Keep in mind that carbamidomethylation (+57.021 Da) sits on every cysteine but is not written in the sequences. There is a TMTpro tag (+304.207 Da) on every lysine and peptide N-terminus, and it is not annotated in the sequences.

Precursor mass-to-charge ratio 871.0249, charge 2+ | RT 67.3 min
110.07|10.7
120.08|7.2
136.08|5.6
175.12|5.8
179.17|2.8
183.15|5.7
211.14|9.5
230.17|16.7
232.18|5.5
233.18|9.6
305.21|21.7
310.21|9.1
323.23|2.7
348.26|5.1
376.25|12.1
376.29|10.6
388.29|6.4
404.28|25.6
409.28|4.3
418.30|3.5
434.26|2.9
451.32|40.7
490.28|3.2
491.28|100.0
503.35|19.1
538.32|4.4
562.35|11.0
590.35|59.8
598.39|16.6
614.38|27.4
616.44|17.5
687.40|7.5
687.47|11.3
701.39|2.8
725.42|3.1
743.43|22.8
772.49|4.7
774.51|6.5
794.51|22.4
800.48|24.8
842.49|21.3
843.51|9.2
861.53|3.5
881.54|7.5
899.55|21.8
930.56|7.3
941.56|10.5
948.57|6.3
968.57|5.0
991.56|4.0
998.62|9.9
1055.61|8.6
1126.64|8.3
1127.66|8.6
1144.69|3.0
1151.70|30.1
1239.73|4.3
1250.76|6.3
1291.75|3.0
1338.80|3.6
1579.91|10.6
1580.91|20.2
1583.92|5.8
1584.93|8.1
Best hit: ADVPLVVEYK
Chance of being right: 99%
Formula: C69[13C]14H135N13[15N]4O22
Monoisotopic mass: 1740.0319 Da
Precursor mass error: +1.9 ppm
Cleavages seen: 9 of 9
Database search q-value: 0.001
Organism: Homo sapiens
Observed mass: 1740.035 Da
Specificity: one end was not made by the enzyme
Matched peaks: 491.28 = b2, 590.35 = b3, 451.32 = y1, 1151.70 = y7, 614.38 = y2, 800.48 = b5, 743.43 = y3, 899.55 = b6, 305.21 = intact tag, 842.49 = y4, 376.25 = b1, 562.35 = a3, 941.56 = y5, 998.62 = b7, 211.14 = internal PL, 310.21 = internal VPL, 1127.66 = b8, 881.54 = b6-H2O, 687.40 = b4, 1250.76 = y8, 183.15 = internal PL-CO, 136.08 = immonium Y, 348.26 = a1, 772.49 = a5, 538.32 = internal PLVVE, 409.28 = internal VPLV, 725.42 = y3-H2O, 701.39 = internal PLVVEY

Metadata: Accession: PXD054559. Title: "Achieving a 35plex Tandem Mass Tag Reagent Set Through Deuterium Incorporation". The specimen is from Homo sapiens. Sample conditions: material: cells. Digestion was done with trypsin. Fragmentation by HCD.